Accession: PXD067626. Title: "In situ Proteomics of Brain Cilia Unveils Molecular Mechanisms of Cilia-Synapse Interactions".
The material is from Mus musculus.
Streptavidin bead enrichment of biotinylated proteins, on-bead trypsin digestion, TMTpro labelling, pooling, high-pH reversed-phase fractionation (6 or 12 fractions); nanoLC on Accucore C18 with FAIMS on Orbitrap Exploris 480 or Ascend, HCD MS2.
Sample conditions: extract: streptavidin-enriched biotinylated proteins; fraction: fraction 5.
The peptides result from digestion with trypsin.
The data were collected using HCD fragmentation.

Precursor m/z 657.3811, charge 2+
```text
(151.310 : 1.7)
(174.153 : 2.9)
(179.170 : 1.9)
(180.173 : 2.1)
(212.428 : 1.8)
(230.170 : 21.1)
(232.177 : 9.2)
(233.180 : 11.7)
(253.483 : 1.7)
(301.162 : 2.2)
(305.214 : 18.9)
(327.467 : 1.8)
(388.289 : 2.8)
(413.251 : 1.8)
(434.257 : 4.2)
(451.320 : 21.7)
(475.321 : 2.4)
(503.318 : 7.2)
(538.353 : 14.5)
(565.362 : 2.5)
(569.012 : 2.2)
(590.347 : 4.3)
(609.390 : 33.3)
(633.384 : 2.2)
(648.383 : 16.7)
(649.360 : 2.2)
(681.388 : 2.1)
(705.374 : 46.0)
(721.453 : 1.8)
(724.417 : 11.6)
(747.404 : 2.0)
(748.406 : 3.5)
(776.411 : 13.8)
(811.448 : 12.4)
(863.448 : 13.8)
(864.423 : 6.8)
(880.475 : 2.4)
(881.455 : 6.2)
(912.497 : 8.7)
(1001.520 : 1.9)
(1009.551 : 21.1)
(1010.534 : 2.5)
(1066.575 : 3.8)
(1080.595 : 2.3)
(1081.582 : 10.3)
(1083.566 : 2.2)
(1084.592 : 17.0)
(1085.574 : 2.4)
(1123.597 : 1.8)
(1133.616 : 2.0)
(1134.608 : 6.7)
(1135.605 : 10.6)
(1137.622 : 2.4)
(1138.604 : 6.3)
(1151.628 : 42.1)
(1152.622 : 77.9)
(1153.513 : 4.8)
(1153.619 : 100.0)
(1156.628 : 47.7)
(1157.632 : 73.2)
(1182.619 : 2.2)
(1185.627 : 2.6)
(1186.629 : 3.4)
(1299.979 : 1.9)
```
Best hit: (+304.21)-PTSDASK(+304.21) - firm, 99%
Modifications: a TMTpro tag on the N-terminus and a TMTpro tag on K7
Molecular formula: C44[13C]14H98N10[15N]4O19
Calculated monoisotopic mass: 1312.7484 Da
Error: -0.6 ppm
Share of listed intensity explained: 29%
From protein: Microtubule-associated protein 6 (Map6, Q7TSJ2)
Position in protein: 573-579
Species: Mus musculus
Precursor neutral mass: 1312.748 Da
Interpreted peaks: y1 451.320; y2 538.353; y3 609.390; y4 724.417; y5 811.448; y6 912.497; b2 503.318; b3 590.347; b4 705.374; b5 776.411; b6 863.448; a2 475.321; precursor-H2O(2+) 648.383; tag ion 305.214